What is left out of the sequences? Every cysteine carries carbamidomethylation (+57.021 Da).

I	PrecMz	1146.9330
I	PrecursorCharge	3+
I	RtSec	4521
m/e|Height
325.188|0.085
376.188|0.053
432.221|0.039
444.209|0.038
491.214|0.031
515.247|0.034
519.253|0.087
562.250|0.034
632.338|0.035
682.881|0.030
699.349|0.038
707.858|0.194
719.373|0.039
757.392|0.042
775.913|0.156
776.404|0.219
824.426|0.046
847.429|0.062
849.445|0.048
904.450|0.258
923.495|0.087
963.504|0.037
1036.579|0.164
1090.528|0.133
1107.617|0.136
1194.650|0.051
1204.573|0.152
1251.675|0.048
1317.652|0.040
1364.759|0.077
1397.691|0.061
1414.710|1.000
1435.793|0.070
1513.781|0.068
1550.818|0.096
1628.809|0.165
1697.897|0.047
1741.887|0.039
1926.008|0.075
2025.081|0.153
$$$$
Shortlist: {"VTSITQGHVIASGLADFIDVPINWGAGSISGAER": "99%"}
Formula: C152H240N42O49
Calculated monoisotopic mass: 3437.7579 Da
Precursor error: +5.6 ppm
Explained intensity: 98%
Bonds covered: 22 of 33
Protein: DUF6973 domain-containing protein (GPY51_24300, A0A6L9JVI2)
Species: Photorhabdus laumondii
Precursor neutral mass: 3437.777 Da
Interpreted peaks:
int(PIN) 325.188
int(DFI) 376.188
y4 432.221
int(DFID) 491.214
y5 519.253
y6 632.338
b14^2 682.881
y14-NH3^2 699.349
y14^2 707.858
y7 719.373
y15^2 757.392
b16^2 775.913
b16^2 M+1 776.404
b8 824.426
y9 847.429
b17^2 849.445
y10 904.450
b9 923.495
b19^2 963.504
b10 1036.579
y11 1090.528
b11 1107.617
b12 1194.650
y12 1204.573
b13 1251.675
y13 1317.652
b14 1364.759
y14-NH3 1397.691
y14 1414.710
b15 1435.793
y15 1513.781
b16 1550.818
y16 1628.809
b17 1697.897
y17 1741.887
b19 1926.008
b20 2025.081

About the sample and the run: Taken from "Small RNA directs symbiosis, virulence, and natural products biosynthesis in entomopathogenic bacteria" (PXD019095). The sample originates from Photorhabdus laumondii. The digesting enzyme was trypsin. Data were collected on Q Exactive.